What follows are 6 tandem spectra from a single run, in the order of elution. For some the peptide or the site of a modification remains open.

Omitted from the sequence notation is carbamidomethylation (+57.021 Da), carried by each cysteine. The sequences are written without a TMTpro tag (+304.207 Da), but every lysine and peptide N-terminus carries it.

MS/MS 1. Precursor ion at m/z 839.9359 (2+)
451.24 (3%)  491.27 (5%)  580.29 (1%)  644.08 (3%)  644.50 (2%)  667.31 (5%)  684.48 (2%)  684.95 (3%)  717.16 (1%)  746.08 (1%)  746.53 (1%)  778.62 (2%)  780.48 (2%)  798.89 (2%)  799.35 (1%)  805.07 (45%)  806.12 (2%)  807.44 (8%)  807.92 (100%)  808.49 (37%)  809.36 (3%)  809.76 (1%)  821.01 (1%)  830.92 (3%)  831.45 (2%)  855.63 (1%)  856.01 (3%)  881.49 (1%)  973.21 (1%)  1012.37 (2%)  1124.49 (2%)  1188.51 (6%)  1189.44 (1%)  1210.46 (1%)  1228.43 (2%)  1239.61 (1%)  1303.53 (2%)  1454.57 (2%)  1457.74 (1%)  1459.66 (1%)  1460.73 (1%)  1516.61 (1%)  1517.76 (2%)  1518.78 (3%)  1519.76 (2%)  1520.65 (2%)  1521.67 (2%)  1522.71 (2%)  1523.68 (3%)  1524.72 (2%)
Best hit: ADM[Oxidation]CTLSEK [probable, 90%]
Modified residues: oxidation on M3
Molecular formula: C57[13C]14H121N13[15N]4O24S2
Precursor neutral mass: 1677.857 Da
Assigned peaks:
451.24  y1
491.27  b2
580.29  y2
667.31  y3
830.92  p-H2O++
1012.37  b6
1188.51  y7
1189.44  y7 13C
1228.43  b8

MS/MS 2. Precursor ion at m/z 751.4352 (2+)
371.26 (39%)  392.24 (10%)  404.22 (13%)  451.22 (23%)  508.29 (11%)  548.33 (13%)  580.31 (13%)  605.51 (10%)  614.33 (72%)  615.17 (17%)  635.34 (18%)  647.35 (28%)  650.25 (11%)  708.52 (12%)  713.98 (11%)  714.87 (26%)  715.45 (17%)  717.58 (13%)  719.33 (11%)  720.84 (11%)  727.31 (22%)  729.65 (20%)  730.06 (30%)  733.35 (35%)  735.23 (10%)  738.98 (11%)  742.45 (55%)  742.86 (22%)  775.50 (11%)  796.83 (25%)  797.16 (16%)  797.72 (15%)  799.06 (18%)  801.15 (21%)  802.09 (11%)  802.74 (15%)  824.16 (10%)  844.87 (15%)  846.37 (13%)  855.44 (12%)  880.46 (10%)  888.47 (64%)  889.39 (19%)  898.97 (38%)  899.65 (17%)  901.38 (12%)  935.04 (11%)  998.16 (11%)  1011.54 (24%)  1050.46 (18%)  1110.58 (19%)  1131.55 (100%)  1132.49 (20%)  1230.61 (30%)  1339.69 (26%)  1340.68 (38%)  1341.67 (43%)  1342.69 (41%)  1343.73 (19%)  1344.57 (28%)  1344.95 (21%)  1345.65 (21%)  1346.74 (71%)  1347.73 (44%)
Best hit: SVGVQLQDVPR [confident, 99%]
Modified residues: only the fixed ones
Molecular formula: C59[13C]7H113N17[15N]2O20
Precursor neutral mass: 1500.856 Da
Assigned peaks:
371.26  y3
392.24  b1
548.33  b3
614.33  y5
615.17  y5 13C
647.35  b4
727.31  y6
742.45  p-H2O++
775.50  b5
855.44  y7
888.47  b6
889.39  b6 13C
1011.54  y9
1110.58  y10
1131.55  b8
1132.49  b8 13C
1230.61  b9

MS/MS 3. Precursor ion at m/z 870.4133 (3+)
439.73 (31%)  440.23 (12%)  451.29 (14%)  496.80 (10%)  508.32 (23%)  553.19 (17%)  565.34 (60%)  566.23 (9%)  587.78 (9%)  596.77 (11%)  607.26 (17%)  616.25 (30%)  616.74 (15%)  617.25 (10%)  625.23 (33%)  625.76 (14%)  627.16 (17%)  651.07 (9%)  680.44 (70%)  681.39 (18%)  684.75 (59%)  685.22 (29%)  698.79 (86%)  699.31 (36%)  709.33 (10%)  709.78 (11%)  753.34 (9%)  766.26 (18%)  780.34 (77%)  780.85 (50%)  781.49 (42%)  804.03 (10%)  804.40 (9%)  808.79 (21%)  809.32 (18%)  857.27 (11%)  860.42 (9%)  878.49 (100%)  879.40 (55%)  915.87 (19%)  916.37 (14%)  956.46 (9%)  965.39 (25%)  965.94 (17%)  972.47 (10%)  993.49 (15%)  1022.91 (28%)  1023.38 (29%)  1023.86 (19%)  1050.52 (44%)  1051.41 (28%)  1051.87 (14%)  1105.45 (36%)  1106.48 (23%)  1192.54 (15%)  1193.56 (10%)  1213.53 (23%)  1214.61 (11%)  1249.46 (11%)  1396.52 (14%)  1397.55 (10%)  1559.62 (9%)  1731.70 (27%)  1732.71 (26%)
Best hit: HCETCISGFYGDPTN[Deamidated]GGK [confident, 99%]
Modified residues: deamidation on N15
Molecular formula: C99[13C]14H171N25[15N]4O37S2
Precursor neutral mass: 2608.218 Da
Assigned peaks:
439.73  y6++
451.29  y1
496.80  b5++
508.32  y2
553.19  b6++
565.34  y3
566.23  y3 13C
596.77  b7++
607.26  y9++
625.23  b8++
680.44  y4
681.39  y4 13C
698.79  b9++
709.78  y11++
753.34  y12++
780.34  b10++
804.40  a4
808.79  b11++
860.42  y6-H2O
878.49  y6
879.40  y6 13C
956.46  b14-H2O++
965.39  b14++
993.49  y7
1023.38  b15++
1050.52  y8
1051.87  b16++
1105.45  b6
1106.48  b6 13C
1192.54  b7
1193.56  b7 13C
1213.53  y9
1214.61  y9 13C
1249.46  b8
1396.52  b9
1397.55  b9 13C
1559.62  b10
1731.70  b12
1732.71  b12 13C

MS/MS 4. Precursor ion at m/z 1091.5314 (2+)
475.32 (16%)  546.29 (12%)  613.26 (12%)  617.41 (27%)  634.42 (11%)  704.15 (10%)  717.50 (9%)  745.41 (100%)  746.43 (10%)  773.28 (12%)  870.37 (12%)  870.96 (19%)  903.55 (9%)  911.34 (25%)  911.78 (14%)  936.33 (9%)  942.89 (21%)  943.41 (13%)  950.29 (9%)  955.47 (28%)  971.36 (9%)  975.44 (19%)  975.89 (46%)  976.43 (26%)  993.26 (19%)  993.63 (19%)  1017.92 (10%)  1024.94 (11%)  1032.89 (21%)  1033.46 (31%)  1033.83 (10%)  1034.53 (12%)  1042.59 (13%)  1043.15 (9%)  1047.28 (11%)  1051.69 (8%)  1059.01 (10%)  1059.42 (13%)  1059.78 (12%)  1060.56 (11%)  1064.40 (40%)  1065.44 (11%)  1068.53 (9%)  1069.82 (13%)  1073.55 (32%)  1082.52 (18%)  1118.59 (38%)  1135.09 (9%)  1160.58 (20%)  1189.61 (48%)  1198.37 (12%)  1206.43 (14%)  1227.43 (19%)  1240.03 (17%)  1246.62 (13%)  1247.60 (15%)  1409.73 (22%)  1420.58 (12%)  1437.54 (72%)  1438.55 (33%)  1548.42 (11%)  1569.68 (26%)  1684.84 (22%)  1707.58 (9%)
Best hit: GIAAQPLYAGYCN[Deamidated]HENV [probable, 95%]
Modified residues: deamidation on N13
Molecular formula: C90[13C]7H145N23[15N]2O30S
Precursor neutral mass: 2181.048 Da
Assigned peaks:
475.32  b2
546.29  b3
613.26  y5
617.41  b4
717.50  a5
745.41  b5
746.43  b5 13C
773.28  y6
936.33  y7
955.47  b7
975.89  b15++
993.26  y8
1033.46  b16++
1064.40  y9
1065.44  y9 13C
1082.52  p-H2O++
1118.59  b8
1189.61  b9
1227.43  y10
1246.62  b10
1409.73  b11
1420.58  y12-NH3
1437.54  y12
1438.55  y12 13C
1569.68  b12
1684.84  b13
1707.58  y15

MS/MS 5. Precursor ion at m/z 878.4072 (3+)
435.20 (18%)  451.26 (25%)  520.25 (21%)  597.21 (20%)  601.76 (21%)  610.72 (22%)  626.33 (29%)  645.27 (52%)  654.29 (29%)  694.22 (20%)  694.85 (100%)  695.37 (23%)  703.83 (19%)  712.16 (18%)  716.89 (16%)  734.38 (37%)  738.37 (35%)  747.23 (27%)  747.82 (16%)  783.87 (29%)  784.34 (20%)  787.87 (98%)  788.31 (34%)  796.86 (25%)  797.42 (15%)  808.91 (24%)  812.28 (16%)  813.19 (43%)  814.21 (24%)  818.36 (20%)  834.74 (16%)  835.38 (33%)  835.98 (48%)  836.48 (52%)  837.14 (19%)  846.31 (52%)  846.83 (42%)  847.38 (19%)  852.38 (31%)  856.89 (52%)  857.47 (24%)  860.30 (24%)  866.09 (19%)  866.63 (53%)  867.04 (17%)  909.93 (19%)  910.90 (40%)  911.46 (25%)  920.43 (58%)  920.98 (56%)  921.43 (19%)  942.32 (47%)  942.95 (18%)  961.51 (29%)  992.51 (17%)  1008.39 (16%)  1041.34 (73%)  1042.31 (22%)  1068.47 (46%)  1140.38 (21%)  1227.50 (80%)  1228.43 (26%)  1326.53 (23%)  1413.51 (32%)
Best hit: SPHWGSTYSVSVVETDYDHY [confident, 99%]
Modified residues: only the fixed ones
Molecular formula: C113[13C]7H166N26[15N]2O39
Precursor neutral mass: 2632.200 Da
Assigned peaks:
435.20  b5++
597.21  y4
610.72  b8++
626.33  b3
654.29  b9++
694.22  y5-H2O
694.85  b10-H2O++
703.83  b10++
712.16  y5
738.37  b11-H2O++
747.23  b11++
784.34  a4
787.87  b12-H2O++
796.86  b12++
812.28  b4
813.19  y6
814.21  y6 13C
846.31  b13++
910.90  b14++
942.32  y7
961.51  b15++
1041.34  y8
1042.31  y8 13C
1140.38  y9
1227.50  y10
1228.43  y10 13C
1326.53  y11
1413.51  y12

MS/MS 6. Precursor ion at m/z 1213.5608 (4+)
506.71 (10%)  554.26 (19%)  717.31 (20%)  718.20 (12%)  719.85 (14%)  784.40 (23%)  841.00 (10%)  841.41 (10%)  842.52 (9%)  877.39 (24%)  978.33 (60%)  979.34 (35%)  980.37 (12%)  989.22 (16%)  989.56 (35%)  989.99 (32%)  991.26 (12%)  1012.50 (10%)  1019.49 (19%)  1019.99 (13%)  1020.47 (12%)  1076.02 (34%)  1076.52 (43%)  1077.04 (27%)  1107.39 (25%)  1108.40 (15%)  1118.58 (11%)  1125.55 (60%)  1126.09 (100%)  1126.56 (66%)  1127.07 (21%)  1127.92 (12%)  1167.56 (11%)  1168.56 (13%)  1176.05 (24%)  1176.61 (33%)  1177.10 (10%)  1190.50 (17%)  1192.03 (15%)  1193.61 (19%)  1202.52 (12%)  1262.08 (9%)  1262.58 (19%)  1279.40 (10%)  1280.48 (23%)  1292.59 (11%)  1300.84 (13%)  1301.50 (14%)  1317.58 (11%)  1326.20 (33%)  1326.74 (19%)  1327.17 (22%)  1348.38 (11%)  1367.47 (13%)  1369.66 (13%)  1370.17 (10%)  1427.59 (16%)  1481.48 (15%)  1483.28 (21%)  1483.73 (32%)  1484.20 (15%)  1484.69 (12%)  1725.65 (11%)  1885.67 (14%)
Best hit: KCDPTEVELDNQIVTATQSNICDEDSATETCYTYDR picked at isotope +1 [likely, 65%]; alternatively KCDPTEVELDNQIVTATQ[Deamidated]SNICDEDSATETCYTYDR [unlikely, 5%]; alternatively KCDPTEVELDNQIVTATQSN[Deamidated]ICDEDSATETCYTYDR [unlikely, 5%]
Precursor neutral mass: 4850.214 Da (M+1 peak)
Assigned peaks, taking the likeliest candidate:
506.71  b3++
554.26  y4
717.31  y5
718.20  y5 13C
719.85  b7++
784.40  b8++
841.00  b9++
877.39  y6
978.33  y7
979.34  y7 13C
1012.50  b3
1019.49  b12++
1076.52  b13++
1107.39  y8
1108.40  y8 13C
1126.09  b14++
1176.61  b15++
1190.50  y9-H2O
1193.61  b5-NH3
1262.08  b17++
1279.40  y10
1301.50  y22++
1326.20  b18++
1369.66  b19++
1481.48  y12
1483.73  b21++
1725.65  y14
1885.67  y15

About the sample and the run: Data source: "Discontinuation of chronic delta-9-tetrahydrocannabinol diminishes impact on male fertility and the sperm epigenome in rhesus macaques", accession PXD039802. Taxonomy: Macaca mulatta. The sample: run type: fraction series; material: seminal fluid; mixed conditions: pre-THC, moderate THC, heavy THC and post-discontinuation samples plus pooled reference. The proteins underwent trypsin digestion. Source instrument: Orbitrap Fusion. Fragment m/z values are accurate only to about 0.5.